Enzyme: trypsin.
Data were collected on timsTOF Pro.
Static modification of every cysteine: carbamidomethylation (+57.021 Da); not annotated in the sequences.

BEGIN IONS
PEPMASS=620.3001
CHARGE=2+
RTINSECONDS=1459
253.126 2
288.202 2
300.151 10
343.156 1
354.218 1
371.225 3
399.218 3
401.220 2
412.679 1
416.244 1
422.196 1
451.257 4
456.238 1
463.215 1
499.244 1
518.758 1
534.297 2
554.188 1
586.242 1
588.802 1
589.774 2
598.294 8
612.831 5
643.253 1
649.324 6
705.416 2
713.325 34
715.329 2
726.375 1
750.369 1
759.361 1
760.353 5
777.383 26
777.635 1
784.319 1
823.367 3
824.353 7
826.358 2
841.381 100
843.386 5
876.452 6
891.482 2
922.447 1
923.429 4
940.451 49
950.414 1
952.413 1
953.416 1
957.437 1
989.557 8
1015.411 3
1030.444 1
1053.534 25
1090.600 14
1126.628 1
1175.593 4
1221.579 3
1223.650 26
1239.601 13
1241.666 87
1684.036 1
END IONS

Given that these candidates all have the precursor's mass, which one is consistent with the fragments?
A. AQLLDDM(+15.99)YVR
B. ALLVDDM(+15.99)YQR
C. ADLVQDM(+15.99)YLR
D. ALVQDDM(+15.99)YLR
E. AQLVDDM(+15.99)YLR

Choice C (ADLVQDM(+15.99)YLR).

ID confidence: 99%
Peak assignments: 841.381 [y6] | 940.451 [y7] | 713.325 [y5] | 777.383 [y6-CH4SO] | 1053.534 [y8] | 1239.601 [parent] | 300.151 [b3] | 598.294 [y4] | 824.353 [y6-NH3] | 876.452 [y7-CH4SO] | 649.324 [y5-CH4SO] | 923.429 [y7-NH3] | 451.257 [y3] | 823.367 [y6-H2O] | 371.225 [a4] | 399.218 [b4] | 534.297 [y4-CH4SO] | 288.202 [y2] | 412.679 [y6-NH3^2] | 554.188 [internal-QDM(+15.99)Y] | 518.758 [y8-NH3^2] | 953.416 [b8 isotope] | 952.413 [b8] | 922.447 [y7-H2O]